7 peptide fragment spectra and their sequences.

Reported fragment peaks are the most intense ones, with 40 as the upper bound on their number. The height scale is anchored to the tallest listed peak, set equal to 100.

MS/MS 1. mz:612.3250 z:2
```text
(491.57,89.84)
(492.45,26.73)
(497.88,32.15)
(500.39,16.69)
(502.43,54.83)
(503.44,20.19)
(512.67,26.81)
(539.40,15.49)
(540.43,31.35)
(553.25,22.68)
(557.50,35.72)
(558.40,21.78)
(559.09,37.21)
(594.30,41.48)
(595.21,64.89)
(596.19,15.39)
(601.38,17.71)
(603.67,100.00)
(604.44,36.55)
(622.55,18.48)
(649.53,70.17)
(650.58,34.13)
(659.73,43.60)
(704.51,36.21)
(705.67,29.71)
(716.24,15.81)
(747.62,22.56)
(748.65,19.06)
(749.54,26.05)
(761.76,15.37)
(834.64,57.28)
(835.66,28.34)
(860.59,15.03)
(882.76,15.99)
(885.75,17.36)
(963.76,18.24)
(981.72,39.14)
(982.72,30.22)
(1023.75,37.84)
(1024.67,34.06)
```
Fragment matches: [(491.57, "y9++"), (502.43, "y5"), (503.44, "y5 isotope"), (603.67, "p-H2O++"), (649.53, "y6"), (650.58, "y6 isotope"), (834.64, "y8"), (835.66, "y8 isotope"), (981.72, "y9"), (982.72, "y9 isotope")]
Proposed peptides:
- ELFGQFGLNAK (confidence 0.90)
PTMs: none
Precursor mass error: +0.7 ppm
Explained intensity: 39%

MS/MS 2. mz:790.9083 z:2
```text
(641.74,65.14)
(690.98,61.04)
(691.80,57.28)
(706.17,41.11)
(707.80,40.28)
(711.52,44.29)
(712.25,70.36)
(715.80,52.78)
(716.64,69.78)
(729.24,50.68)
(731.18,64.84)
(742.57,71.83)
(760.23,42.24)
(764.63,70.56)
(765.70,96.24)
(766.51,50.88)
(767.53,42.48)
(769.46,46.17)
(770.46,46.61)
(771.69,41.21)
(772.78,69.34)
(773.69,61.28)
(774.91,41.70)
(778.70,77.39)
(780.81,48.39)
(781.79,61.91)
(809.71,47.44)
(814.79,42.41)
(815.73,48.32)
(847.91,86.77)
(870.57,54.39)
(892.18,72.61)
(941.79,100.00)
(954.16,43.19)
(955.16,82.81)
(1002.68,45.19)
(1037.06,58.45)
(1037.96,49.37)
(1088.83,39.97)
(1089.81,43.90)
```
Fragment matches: [(706.17, "y11++"), (711.52, "b7"), (742.57, "y5"), (870.57, "y6"), (941.79, "y7"), (1002.68, "b9")]
Proposed peptides:
- AVLDQLAQYFQER (confidence 0.90)
PTMs: none
Precursor mass error: +1.6 ppm
Explained intensity: 16%

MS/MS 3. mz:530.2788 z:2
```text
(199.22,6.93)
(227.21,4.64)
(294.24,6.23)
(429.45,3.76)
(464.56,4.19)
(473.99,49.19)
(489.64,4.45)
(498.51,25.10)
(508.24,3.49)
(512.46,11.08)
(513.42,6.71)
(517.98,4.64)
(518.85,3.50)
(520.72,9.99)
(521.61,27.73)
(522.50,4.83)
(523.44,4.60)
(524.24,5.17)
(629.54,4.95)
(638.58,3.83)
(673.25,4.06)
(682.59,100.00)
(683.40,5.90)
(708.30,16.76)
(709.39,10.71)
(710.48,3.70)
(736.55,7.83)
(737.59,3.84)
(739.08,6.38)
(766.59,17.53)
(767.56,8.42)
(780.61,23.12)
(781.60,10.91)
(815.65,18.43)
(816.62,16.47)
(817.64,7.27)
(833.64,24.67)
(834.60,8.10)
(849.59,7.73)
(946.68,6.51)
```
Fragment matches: [(294.24, "y2"), (473.99, "y8++"), (521.61, "p-H2O++"), (736.55, "y6"), (737.59, "y6 isotope"), (766.59, "b7"), (767.56, "b7 isotope"), (849.59, "y7"), (946.68, "y8")]
Proposed peptides:
- IPINVNDM[Oxidation]K (confidence 0.98)
PTMs: oxidation on M8
Precursor mass error: +0.0 ppm
Explained intensity: 27%

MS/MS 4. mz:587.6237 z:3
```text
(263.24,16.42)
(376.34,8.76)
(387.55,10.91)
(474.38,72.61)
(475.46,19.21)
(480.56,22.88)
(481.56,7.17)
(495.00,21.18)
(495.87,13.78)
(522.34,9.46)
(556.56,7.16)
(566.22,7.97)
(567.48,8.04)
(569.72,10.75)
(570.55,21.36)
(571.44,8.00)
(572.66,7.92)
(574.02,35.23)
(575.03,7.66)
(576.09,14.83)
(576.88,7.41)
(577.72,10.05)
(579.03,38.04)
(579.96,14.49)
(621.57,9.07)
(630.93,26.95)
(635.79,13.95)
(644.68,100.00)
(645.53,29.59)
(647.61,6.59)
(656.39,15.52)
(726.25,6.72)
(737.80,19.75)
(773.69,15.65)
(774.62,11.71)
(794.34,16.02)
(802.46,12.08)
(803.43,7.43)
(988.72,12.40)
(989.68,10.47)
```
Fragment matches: [(387.55, "y5++"), (474.38, "y3"), (475.46, "y3 isotope"), (480.56, "y6++"), (495.00, "b8++"), (570.55, "y4-NH3"), (571.44, "y4-NH3 isotope"), (579.03, "b9-H2O++"), (644.68, "b10++"), (737.80, "b11++"), (773.69, "y5"), (794.34, "b12++"), (802.46, "b7"), (803.43, "b7 isotope"), (988.72, "b8")]
Proposed peptides:
- SDHIYGEWWLWIR (confidence 0.90)
PTMs: none
Precursor mass error: +1.2 ppm
Explained intensity: 56%

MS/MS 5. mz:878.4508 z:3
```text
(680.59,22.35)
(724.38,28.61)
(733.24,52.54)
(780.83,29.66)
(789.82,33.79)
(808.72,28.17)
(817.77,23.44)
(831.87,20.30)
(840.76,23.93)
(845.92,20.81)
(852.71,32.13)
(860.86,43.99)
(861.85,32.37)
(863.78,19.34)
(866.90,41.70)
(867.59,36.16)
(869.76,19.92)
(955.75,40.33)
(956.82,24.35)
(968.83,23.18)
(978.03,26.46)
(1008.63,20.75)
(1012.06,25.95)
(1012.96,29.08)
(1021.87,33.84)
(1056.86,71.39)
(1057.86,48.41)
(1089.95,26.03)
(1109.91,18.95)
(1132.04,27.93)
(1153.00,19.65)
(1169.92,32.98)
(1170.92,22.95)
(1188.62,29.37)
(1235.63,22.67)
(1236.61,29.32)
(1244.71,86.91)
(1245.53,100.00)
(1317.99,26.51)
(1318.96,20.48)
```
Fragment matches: [(680.59, "y6"), (733.24, "b13++"), (780.83, "b14-H2O++"), (789.82, "b14++"), (808.72, "y7"), (955.75, "y8"), (956.82, "y8 isotope"), (968.83, "b17-H2O++"), (1056.86, "y9"), (1057.86, "y9 isotope"), (1169.92, "y10"), (1170.92, "y10 isotope")]
Proposed peptides:
- TTETELGKEM[Oxidation]TNLLTFQSGYLIK (confidence 0.90)
PTMs: oxidation on M10
Precursor mass error: -0.0 ppm
Explained intensity: 33%

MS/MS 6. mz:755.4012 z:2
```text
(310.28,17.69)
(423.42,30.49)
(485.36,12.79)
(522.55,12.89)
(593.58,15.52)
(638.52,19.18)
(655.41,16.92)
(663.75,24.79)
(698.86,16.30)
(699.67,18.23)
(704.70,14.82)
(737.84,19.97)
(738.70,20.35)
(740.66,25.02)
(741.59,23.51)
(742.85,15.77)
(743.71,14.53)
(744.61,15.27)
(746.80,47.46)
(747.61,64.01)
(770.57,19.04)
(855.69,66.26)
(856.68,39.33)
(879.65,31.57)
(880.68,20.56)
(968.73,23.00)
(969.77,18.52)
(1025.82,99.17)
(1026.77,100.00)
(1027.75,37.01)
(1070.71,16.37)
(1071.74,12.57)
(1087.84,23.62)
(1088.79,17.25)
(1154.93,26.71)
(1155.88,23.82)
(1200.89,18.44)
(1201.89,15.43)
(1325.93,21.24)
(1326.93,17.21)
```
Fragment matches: [(310.28, "y2"), (423.42, "y3"), (485.36, "b5"), (522.55, "y4"), (593.58, "y5"), (638.52, "b7-NH3"), (655.41, "b7"), (663.75, "y12++"), (740.66, "y6"), (746.80, "p-H2O++"), (770.57, "b8"), (855.69, "y7"), (856.68, "y7 isotope"), (968.73, "y8"), (1025.82, "y9"), (1070.71, "b11-NH3"), (1071.74, "b11-NH3 isotope"), (1087.84, "b11"), (1088.79, "b11 isotope"), (1154.93, "y10"), (1155.88, "y10 isotope"), (1200.89, "b12"), (1201.89, "b12 isotope"), (1325.93, "y12"), (1326.93, "y12 isotope")]
Proposed peptides:
- LAGNEGLDFAVIYK (confidence 0.99)
PTMs: none
Precursor mass error: +0.2 ppm
Explained intensity: 61%

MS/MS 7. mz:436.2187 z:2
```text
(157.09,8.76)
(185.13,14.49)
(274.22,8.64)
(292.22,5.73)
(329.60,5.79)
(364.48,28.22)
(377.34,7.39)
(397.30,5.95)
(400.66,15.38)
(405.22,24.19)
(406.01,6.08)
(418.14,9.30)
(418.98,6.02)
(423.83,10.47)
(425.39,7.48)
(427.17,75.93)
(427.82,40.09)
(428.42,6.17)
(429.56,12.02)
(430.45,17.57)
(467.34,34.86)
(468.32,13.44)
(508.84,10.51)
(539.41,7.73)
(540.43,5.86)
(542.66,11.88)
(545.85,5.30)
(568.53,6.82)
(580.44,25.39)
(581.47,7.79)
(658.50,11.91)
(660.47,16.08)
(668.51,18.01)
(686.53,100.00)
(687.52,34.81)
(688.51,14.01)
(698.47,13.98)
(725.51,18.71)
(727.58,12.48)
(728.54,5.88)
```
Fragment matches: [(157.09, "y1-H2O"), (274.22, "b3-H2O"), (292.22, "b3"), (364.48, "y5++"), (377.34, "a4"), (405.22, "b4"), (427.17, "p-H2O++"), (467.34, "y3"), (468.32, "y3 isotope"), (568.53, "b5"), (580.44, "y4"), (581.47, "y4 isotope"), (727.58, "y5"), (728.54, "y5 isotope")]
Proposed peptides:
- GSFLYER (confidence 0.95)
PTMs: none
Precursor mass error: -0.8 ppm
Explained intensity: 38%

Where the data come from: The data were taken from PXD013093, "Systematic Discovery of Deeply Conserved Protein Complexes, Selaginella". Species sampled: Selaginella moellendorffii. The enzyme used for digestion was trypsin. Mass spectrometer used: Orbitrap Fusion Lumos. The fragment scans are low resolution (about ±0.5 m/z).